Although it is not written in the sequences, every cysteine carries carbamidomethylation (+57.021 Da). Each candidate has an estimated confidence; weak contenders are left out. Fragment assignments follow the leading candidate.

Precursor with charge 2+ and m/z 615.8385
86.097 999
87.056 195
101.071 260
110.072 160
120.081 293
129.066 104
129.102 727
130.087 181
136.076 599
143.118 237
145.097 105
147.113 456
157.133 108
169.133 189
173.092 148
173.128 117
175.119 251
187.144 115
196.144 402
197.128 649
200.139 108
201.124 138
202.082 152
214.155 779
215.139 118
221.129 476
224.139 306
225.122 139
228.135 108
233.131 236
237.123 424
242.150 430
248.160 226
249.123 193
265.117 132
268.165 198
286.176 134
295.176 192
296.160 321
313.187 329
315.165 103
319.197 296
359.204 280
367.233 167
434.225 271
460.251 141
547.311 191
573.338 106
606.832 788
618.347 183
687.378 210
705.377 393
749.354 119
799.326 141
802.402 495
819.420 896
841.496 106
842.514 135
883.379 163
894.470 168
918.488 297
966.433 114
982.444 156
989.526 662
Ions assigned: 147.113 (y1), 248.160 (y2), 319.197 (y3), 434.225 (y4), 547.311 (y5), 618.347 (y6), 705.377 (y7), 819.420 (y8), 918.488 (y9), 989.526 (y10), 242.150 (b2), 313.187 (b3), 129.102 (y1-H2O), 130.087 (y1-NH3), 224.139 (b2-H2O), 225.122 (b2-NH3), 295.176 (b3-H2O), 296.160 (b3-NH3), 894.470 (b9-H2O), 101.071 (a1), 214.155 (a2), 606.832 (p-H2O^2+), 145.097 (AT-CO internal), 173.092 (AT internal), 202.082 (NS internal), 86.097 (immonium L/I), 87.056 (immonium N)
Putative peptide: QLAVNSALDATK
ID confidence: very strong
Lower-ranked matches: none close
Formula: C52H91N15O19; Precursor error: +0.7 ppm; Share of listed intensity explained: 56%; Backbone bonds with an ion: 10 of 11; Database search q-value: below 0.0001; Order not fixed by the main ion series: Q1-L2
Probably mixed in: ISNLDNLTPSR/2 at m/z 615.33, with 175.119 (y1), 201.124 (b2), 315.165 (b3), 359.204 (y3), 460.251 (y4), 573.338 (y5), 687.378 (y6), 802.402 (y7)

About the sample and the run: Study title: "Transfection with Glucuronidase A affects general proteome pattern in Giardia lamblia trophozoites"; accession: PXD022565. The sample under study is from Giardia duodenalis assemblage B. Recorded for this sample: strain: WBC6; material: trophozoites; genotype: wild type (untransfected); medium: modified TYI-S-33. The digest was prepared with trypsin. Fragmentation by HCD; spectra measured on Q Exactive HF.